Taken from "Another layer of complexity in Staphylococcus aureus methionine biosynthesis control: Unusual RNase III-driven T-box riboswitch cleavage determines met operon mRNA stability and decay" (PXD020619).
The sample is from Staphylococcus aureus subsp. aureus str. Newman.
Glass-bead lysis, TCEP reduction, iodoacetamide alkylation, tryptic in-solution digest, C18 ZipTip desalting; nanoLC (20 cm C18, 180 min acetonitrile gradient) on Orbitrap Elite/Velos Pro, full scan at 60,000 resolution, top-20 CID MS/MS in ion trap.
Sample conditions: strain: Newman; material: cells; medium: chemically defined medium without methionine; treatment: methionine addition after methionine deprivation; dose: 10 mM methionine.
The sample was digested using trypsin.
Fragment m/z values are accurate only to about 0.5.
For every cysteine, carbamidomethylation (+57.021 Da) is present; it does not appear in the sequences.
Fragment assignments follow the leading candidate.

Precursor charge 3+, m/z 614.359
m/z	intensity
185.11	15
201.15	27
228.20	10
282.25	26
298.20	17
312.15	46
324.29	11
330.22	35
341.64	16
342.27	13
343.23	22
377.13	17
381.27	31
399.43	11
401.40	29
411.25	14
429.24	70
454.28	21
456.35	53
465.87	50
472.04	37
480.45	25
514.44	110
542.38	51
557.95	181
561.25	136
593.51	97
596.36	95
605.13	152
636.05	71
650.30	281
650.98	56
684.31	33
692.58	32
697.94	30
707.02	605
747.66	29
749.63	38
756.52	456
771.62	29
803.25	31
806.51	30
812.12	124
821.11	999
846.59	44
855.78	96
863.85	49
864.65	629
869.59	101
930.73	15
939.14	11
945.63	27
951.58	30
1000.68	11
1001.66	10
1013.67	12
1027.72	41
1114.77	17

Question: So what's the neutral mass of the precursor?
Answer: The m/z less the proton mass (1.00728), all multiplied by 3, is 1840.055 Da.

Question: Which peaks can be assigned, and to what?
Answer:
381.27,y3 +LLK[Label:13C(6)15N(2)]
930.73,y8
1027.72,y9 +P
514.44,y9++
1114.77,y10 +S
557.95,y10++
593.51,y11++ +A
650.30,y12++ +N
707.02,y13++ +L
756.52,y14++ +V
821.11,y15++ +E
864.65,y16++ +S
201.15,b2 +IS
330.22,b3 +E
429.24,b4 +V
542.38,b5 +L
456.35,b9++
812.12,y15-H2O++
855.78,y16-H2O++
312.15,b3-H2O

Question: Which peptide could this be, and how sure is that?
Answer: ISEVLNASPHEGLILLK[Label:13C(6)15N(2)]
Match confidence: 0.99
Next best: none